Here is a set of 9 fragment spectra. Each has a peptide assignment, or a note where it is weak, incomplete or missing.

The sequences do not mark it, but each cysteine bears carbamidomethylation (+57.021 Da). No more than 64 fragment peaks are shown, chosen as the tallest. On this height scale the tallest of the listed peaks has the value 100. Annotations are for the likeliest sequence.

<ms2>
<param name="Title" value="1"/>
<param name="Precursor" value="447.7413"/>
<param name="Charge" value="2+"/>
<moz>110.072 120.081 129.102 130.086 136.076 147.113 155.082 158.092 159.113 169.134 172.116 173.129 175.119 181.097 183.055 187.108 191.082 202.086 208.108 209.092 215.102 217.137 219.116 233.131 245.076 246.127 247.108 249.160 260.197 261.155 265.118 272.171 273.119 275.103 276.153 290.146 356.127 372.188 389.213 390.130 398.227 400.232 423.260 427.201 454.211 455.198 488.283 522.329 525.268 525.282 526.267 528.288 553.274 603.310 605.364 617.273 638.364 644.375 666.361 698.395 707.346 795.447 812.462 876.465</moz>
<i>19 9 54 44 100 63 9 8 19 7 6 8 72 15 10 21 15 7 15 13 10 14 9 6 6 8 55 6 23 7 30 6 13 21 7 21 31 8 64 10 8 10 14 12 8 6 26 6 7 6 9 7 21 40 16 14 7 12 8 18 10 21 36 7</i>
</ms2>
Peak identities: 129.102 -> y1-18, 130.086 -> y1-17, 136.076 -> imm. Y, 147.113 -> y1, 208.108 -> b2-18, 209.092 -> b2-17, 260.197 -> y2, 356.127 -> b3-17, 423.260 -> y3, 454.211 -> b4-18, 455.198 -> b4-17, 522.329 -> y4, 605.364 -> y5-64, 617.273 -> b5-18
Interpretation: QPM[Oxidation]VYLK - good, 85%
Mods: oxidation on M3; Matched intensity: 34%

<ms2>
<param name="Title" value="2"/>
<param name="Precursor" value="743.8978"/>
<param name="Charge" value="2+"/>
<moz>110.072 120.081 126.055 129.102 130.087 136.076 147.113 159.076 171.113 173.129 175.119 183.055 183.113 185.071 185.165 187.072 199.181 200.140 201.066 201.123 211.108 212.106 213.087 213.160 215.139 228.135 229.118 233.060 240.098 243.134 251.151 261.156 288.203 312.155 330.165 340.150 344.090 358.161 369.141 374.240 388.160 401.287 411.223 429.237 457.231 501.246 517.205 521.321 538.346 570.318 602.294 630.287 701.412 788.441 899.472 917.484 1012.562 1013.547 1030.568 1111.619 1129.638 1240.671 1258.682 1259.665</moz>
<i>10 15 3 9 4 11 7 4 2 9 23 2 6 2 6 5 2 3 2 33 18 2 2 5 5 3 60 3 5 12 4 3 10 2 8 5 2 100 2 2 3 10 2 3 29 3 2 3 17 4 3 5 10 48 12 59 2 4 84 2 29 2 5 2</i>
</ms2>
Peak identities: 175.119 -> y1, 185.165 -> int(VL-28), 201.123 -> a2, 211.108 -> b2-18, 213.160 -> int(VL), 215.139 -> int(LE-28), 229.118 -> b2, 243.134 -> int(LE), 288.203 -> y2, 330.165 -> a3, 340.150 -> b3-18, 358.161 -> b3, 429.237 -> a4, 457.231 -> b4, 501.246 -> int(QERS), 570.318 -> b5, 788.441 -> y6, 899.472 -> y7-18, 917.484 -> y7, 1012.562 -> y8-18, 1013.547 -> y8-17, 1030.568 -> y8, 1111.619 -> y9-18, 1129.638 -> y9, 1240.671 -> y10-18, 1258.682 -> y10
Interpretation: LDEVLEQERSIR - tentative, 60%

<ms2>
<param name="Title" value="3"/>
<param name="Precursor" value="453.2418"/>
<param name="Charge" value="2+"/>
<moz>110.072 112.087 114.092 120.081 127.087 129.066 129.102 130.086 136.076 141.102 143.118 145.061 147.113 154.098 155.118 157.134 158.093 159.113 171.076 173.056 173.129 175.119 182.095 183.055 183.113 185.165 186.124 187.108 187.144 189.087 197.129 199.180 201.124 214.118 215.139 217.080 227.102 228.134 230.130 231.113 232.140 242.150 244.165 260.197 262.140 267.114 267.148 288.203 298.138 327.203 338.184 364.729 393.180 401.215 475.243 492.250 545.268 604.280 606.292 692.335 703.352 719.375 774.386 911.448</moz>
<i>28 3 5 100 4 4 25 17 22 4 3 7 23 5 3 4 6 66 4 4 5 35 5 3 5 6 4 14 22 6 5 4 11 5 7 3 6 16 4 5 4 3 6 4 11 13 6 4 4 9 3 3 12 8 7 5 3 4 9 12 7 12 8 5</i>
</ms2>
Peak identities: 129.102 -> y1-18, 130.086 -> y1-17, 147.113 -> y1, 159.113 -> a2, 187.108 -> b2, 262.140 -> y2, 327.203 -> int(VIN), 393.180 -> y3, 401.215 -> y7-17^2, 492.250 -> y4, 606.292 -> y5, 719.375 -> y6
Interpretation: SVINVMDK - good, 95%
Mods: none; Matched intensity: 31%

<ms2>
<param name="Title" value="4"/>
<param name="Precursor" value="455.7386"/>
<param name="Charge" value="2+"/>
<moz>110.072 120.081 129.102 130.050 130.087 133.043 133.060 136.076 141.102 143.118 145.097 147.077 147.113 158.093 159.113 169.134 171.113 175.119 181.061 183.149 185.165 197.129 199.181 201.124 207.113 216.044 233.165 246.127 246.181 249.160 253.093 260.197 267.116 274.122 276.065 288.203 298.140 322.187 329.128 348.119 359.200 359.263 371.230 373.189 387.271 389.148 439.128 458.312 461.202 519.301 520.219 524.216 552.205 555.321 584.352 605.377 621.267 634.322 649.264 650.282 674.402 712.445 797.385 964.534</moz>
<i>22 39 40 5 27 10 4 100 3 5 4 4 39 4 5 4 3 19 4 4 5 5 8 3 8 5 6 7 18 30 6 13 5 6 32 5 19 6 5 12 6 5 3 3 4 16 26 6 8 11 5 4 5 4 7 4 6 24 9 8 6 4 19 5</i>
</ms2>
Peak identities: 129.102 -> y1-18, 130.087 -> y1-17, 133.043 -> imm. C(cam), 136.076 -> imm. Y, 147.113 -> y1, 246.181 -> y2, 249.160 -> a2, 359.263 -> y3, 373.189 -> int(CIV), 389.148 -> int(DCI), 439.128 -> int(YDC), 519.301 -> y4, 524.216 -> a4, 552.205 -> b4, 634.322 -> y5, 797.385 -> y6
Interpretation: LYDCIVK - good, 95%
Mods: only the fixed ones; Matched intensity: 50%

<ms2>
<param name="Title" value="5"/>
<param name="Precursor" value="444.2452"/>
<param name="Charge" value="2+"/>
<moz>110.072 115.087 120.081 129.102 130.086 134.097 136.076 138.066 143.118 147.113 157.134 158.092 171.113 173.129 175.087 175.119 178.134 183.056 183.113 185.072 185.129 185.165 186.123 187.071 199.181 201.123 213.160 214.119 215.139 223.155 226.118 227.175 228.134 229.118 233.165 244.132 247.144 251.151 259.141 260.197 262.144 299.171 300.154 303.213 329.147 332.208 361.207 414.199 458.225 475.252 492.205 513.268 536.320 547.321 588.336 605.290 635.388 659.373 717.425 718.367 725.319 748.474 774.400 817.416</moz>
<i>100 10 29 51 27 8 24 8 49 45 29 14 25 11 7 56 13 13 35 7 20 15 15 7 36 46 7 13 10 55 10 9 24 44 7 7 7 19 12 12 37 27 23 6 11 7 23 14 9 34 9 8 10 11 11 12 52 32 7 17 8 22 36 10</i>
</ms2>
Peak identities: 129.102 -> y1-18, 130.086 -> y1-17, 147.113 -> y1, 201.123 -> a2, 229.118 -> b2, 244.132 -> y2-18, 299.171 -> int(AIN), 300.154 -> b3, 329.147 -> int(NVD), 361.207 -> y3, 414.199 -> int(DAIN), 458.225 -> y4-17, 475.252 -> y4, 588.336 -> y5, 659.373 -> y6, 774.400 -> y7
Interpretation: LDAINVDK - firm, 99%
Mods: none; Matched intensity: 32%

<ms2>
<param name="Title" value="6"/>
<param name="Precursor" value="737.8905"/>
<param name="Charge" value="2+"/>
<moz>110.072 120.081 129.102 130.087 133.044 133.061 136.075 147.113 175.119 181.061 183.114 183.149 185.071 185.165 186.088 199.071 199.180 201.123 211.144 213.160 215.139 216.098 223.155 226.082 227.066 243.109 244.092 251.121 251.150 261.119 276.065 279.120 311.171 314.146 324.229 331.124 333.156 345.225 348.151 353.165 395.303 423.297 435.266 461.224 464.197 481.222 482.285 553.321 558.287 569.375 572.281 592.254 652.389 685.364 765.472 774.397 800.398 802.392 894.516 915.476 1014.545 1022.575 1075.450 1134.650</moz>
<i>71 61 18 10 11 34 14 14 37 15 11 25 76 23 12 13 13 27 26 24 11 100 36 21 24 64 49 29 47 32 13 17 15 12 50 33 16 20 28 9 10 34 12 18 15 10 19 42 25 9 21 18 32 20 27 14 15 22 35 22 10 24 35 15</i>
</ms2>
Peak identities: -
Interpretation: no confident match

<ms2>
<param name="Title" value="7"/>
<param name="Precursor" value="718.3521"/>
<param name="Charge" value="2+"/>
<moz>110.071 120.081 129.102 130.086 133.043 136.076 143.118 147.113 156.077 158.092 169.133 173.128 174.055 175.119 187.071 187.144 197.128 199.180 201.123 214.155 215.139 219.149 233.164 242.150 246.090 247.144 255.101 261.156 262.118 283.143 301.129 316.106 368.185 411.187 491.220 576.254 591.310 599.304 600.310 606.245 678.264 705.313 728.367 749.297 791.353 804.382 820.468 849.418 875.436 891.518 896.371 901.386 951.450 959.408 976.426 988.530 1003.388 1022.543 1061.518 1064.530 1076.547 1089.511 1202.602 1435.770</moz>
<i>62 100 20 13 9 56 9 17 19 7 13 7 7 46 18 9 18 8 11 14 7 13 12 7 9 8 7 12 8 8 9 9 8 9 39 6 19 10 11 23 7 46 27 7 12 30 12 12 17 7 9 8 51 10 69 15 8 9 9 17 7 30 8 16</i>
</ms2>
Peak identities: -
Interpretation: no reliable match

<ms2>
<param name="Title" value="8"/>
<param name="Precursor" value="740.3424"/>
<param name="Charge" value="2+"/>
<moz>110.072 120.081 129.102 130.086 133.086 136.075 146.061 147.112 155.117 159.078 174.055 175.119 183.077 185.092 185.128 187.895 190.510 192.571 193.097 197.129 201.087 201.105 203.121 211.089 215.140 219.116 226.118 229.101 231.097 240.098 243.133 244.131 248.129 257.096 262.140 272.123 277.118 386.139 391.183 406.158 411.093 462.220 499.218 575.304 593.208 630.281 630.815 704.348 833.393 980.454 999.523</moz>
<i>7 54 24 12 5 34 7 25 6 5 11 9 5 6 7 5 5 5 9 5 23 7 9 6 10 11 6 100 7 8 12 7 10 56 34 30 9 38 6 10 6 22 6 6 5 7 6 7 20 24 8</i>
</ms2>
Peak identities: -
Interpretation: none found

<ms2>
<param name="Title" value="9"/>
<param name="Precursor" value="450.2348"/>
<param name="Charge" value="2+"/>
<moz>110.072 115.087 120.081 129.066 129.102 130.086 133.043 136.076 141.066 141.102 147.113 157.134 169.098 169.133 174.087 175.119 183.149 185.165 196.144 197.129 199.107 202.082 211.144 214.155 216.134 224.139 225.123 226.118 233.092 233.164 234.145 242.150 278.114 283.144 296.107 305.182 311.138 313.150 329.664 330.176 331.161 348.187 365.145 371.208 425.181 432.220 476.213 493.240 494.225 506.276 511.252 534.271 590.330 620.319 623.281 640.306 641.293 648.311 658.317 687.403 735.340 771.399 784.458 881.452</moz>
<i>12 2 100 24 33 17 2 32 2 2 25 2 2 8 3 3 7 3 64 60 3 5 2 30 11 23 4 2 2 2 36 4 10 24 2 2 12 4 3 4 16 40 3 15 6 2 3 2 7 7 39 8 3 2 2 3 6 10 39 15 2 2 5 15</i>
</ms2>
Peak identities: 120.081 -> imm. F, 129.102 -> y1-18, 130.086 -> y1-17, 136.076 -> imm. Y, 147.113 -> y1, 174.087 -> int(NS-28), 202.082 -> int(NS), 214.155 -> a2, 216.134 -> y2-18, 224.139 -> b2-18, 225.123 -> b2-17, 234.145 -> y2, 242.150 -> b2, 278.114 -> int(YN), 283.144 -> int(FY-28), 311.138 -> int(FY), 329.664 -> y5^2, 330.176 -> y3-18, 331.161 -> y3-17, 348.187 -> y3, 365.145 -> int(YNS), 371.208 -> b3-18, 425.181 -> int(FYN), 493.240 -> y4-18, 494.225 -> y4-17, 511.252 -> y4, 534.271 -> b4-18, 640.306 -> y5-18, 641.293 -> y5-17, 648.311 -> b5-18, 658.317 -> y5, 735.340 -> b6-18, 771.399 -> y6
Interpretation: QIFYNSK - firm, 99%
Mods: none; Matched intensity: 68%

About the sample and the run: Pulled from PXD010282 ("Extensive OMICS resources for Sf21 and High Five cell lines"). Species listed for the study: Spodoptera frugiperda and Trichoplusia ni. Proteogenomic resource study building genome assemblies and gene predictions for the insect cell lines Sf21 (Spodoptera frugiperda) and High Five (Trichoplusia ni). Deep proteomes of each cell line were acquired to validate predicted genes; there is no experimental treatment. The protease used was trypsin. Processing: isotope clusters collapsed and converted to charge 1; other peaks left as measured.